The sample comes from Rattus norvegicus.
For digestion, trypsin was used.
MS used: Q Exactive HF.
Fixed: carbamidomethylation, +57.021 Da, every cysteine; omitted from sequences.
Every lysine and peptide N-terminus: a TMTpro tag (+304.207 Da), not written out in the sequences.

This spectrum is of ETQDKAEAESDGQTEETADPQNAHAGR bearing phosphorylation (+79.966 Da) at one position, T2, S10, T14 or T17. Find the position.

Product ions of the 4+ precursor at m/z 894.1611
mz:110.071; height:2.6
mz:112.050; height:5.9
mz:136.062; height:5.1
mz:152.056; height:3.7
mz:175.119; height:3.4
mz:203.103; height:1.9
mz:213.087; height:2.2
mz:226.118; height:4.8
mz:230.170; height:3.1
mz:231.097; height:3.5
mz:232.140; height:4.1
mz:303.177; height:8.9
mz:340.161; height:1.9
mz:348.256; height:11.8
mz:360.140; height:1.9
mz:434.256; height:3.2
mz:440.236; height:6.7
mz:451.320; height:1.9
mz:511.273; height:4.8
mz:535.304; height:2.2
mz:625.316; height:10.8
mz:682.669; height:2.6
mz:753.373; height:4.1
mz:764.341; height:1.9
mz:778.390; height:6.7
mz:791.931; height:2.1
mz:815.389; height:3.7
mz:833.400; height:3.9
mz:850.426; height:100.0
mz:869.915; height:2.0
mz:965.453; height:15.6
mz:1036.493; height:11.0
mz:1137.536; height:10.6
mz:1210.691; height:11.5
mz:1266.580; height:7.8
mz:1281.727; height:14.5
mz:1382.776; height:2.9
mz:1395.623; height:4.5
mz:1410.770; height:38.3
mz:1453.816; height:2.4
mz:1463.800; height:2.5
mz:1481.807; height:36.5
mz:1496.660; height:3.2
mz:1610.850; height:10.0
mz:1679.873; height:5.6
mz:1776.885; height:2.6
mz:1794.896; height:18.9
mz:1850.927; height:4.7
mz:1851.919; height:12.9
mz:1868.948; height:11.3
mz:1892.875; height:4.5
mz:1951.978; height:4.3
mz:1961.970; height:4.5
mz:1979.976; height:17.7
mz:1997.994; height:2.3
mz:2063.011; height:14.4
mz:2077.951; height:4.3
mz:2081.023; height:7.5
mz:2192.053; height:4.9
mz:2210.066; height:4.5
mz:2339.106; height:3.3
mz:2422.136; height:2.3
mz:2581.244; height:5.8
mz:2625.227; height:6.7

The assignment to S10 agrees with y14 at 1496.660, b11 at 1892.875 and b13 at 2077.951, while the assignment to T14 does not. Take y11 at 1137.536, y12 at 1266.580 and y13 at 1395.623: this evidence fits S10 and not T17. There is a fit between b6 at 1281.727, b7 at 1410.770 and b8 at 1481.807 and S10, and none between b6 at 1281.727, b7 at 1410.770 and b8 at 1481.807 and T2. The modification lies on S10, hence ETQDKAEAES[+79.9663]DGQTEETADPQNAHAGR.

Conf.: near certain
Interpreted peaks:
mz,ion
175.119,y1
232.140,y2
303.177,y3
440.236,y4
511.273,y5
625.316,y6
753.373,y7
850.426,y8
965.453,y9
1036.493,y10
1137.536,y11
1266.580,y12
1395.623,y13
1496.660,y14
434.256,b1
535.304,b2
778.390,b4
1210.691,b5
1281.727,b6
1410.770,b7
1481.807,b8
1610.850,b9
1892.875,b11
2077.951,b13
833.400,y8-NH3
1463.800,b8-H2O
1679.873,b10-H3PO4
1794.896,b11-H3PO4
1851.919,b12-H3PO4
1979.976,b13-H3PO4
2081.023,b14-H3PO4
2210.066,b15-H3PO4
2339.106,b16-H3PO4
1382.776,a7
1453.816,a8
203.103,int(TE-CO)
213.087,int(DP)
226.118,int(PQ)
231.097,int(TE)
340.161,int(PQN)
360.140,int(TEE)
110.071,imm. H